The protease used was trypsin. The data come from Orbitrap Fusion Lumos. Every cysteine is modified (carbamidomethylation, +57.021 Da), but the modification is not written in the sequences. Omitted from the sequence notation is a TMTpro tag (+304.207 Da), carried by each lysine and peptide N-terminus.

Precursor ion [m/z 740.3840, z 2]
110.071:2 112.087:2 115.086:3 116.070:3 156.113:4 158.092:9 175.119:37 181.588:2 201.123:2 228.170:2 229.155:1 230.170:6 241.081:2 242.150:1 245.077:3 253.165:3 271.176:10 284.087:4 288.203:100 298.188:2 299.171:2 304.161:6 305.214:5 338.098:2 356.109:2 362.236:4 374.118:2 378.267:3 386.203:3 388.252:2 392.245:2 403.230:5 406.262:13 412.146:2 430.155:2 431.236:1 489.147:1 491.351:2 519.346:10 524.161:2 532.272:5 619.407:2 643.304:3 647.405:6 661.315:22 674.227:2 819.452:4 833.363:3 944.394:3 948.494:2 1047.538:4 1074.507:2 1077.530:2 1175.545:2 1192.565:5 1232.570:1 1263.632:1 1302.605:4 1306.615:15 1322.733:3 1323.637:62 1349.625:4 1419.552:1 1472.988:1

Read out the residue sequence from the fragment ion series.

The precursor ion (m/z 740.3840, charge 2+) has a neutral mass of 1478.753 Da.

y series | from C-terminus | start H2O + H+ (19.018):
y1 175.119: +156.101 = R
y2 288.203: +113.084 = L/I
y3 403.230: +115.027 = D
y4 532.272: +129.042 = E
y5 661.315: +129.043 = E
y7 833.363: +172.048 = possibly D + G
y9 1074.507: +241.144 = possibly L/I + Q
Final y -> MH+: 405.25 = T with the terminal +304.21

With a proton (1.007) as the starting point, the b ladder from the N-terminus reads:
b1 406.262: +405.255 = T with the terminal +304.21
b2 519.346: +113.084 = L/I
b3 647.405: +128.059 = Q
b5 819.452: +172.047 = possibly D + G
b6 948.494: +129.042 = E
b7 1077.530: +129.036 = E
b8 1192.565: +115.035 = D
Last b -> MH+ - H2O (whole peptide): 269.19 = possibly L/I + R

Putting the steps together: TLQ{172.047}EEDLR. This is not a full sequence. Leu and Ile weigh the same, so both are written L.

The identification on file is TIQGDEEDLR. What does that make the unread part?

GD accounts for the 172.047 gap (calc. 172.048).
The peptide's calculated mass is 1478.754 Da.

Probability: 99%
Fragment assignments:
112.087: R-NH3 immonium
158.092: y1-NH3
175.119: y1
242.150: internal-IQ
245.077: internal-DE
271.176: y2-NH3
288.203: y2
299.171: internal-IQG
305.214: intact tag
356.109: internal-DEE-H2O
374.118: internal-DEE
378.267: a1
386.203: y3-NH3
403.230: y3
406.262: b1
430.155: internal-QGDE
489.147: internal-DEED
491.351: a2
519.346: b2
532.272: y4
619.407: a3
643.304: y5-H2O
647.405: b3
661.315: y5
819.452: b5
833.363: y7
944.394: y8-NH3
948.494: b6
1074.507: y9
1077.530: b7
1175.545: b8-NH3
1192.565: b8